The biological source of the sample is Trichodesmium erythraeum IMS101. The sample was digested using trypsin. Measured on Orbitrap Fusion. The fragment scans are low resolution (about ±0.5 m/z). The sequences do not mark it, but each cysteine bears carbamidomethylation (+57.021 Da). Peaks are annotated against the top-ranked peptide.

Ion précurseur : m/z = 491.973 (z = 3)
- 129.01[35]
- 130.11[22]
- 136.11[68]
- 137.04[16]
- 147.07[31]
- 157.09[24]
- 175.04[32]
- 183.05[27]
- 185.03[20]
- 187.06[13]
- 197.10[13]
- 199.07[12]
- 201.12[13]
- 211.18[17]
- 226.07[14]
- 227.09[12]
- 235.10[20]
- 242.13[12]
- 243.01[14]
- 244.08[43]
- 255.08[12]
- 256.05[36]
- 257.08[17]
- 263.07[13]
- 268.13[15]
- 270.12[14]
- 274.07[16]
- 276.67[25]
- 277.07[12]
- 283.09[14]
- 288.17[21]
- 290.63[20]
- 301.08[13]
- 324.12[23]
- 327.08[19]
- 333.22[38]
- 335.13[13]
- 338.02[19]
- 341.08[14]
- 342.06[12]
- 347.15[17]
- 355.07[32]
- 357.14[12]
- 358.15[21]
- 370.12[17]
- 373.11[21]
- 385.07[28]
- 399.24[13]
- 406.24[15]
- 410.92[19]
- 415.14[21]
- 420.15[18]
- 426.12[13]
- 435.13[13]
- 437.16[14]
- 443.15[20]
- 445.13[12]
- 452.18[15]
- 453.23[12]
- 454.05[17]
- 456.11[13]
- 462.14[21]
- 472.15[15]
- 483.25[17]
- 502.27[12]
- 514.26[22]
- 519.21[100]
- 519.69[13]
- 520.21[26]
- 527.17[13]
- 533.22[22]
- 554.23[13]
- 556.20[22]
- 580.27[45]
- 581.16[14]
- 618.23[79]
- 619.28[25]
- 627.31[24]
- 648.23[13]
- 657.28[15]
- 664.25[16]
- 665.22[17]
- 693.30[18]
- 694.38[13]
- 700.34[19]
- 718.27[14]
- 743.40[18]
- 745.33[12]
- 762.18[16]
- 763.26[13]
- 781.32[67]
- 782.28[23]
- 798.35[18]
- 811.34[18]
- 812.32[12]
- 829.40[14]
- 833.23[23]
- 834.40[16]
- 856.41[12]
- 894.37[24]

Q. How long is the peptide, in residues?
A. Residue count: 13.

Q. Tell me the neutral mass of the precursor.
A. From (m/z − 1.00728) × 3 we get 1472.897 Da.

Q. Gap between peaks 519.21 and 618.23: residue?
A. The residue matching the gap of 99.02 is valine (V), residue mass 99.07.

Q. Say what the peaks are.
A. 147.07 y1, 347.15 y3, 462.14 y4, 519.21 y5, 618.23 y6, 781.32 y7, 894.37 y8, 370.12 b3, 580.27 b5, 856.41 b7, 445.13 y4-NH3, 129.01 y1-H2O or b2++, 136.11 imm(Y), 581.16 b5 13C, 619.28 y6 13C, 782.28 y7 13C

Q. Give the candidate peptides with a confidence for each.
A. KKIPLLYVGDTVK
P(correct): 0.99
Other possibilities: none